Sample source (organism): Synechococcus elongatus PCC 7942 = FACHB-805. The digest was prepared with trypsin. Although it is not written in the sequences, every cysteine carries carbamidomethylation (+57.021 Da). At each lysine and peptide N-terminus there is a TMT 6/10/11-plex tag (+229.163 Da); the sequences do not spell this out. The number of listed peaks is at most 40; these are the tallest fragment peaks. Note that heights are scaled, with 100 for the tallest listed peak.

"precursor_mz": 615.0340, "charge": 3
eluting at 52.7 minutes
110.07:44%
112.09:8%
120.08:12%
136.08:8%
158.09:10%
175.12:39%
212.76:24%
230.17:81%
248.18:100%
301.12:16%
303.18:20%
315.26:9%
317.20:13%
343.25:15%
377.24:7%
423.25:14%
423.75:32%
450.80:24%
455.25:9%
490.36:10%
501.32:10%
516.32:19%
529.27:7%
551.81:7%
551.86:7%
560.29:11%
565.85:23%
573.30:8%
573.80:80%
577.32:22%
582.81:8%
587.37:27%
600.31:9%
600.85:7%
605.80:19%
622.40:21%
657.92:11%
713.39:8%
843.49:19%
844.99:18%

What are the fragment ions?
175.12: y1, 303.18: y2, 529.27: y4, 600.31: y5, 713.39: y6, 450.80: b4++, 516.32: b5++, 565.85: b6++, 622.40: b7++, 657.92: b8++, 158.09: y1-NH3, 112.09: R-NH3 immonium, 230.17: tag ion

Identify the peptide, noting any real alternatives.
  AKLEMVLAPEQR, 0.99

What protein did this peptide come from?
Glutamyl-tRNA reductase (hemA, Q31QY3), residues 272 to 283.